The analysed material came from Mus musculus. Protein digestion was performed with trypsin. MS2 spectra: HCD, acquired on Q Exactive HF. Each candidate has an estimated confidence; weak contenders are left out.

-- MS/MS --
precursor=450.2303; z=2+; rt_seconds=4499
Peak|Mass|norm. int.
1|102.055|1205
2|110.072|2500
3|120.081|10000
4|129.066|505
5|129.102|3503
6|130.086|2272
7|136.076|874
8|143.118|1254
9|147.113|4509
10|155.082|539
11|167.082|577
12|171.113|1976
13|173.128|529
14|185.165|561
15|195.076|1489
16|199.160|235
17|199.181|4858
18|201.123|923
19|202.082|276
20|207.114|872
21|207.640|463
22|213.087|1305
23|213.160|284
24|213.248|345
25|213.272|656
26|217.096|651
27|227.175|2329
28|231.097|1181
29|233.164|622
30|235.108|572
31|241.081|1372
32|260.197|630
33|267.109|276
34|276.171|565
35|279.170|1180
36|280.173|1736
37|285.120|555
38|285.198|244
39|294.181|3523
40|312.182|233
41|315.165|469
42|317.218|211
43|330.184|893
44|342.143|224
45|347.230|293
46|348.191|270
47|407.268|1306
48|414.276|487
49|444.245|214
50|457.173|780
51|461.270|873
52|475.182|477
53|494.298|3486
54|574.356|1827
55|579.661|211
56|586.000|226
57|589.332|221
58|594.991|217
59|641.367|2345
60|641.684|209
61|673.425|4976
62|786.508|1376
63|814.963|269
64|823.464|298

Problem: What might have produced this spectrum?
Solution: {"EEFSLFK": "very high, 99%"}

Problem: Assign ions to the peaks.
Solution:
102.055 → a1
120.081 → Imm-F
129.102 → y1-H2O
130.086 → y1-NH3
147.113 → y1
231.097 → a2
241.081 → b2-H2O
276.171 → y2-H2O
294.181 → y2
312.182 → y5-H2O^2+
330.184 → internal-FSL-H2O
348.191 → internal-FSL
407.268 → y3
475.182 → b4-H2O
494.298 → y4
641.367 → y5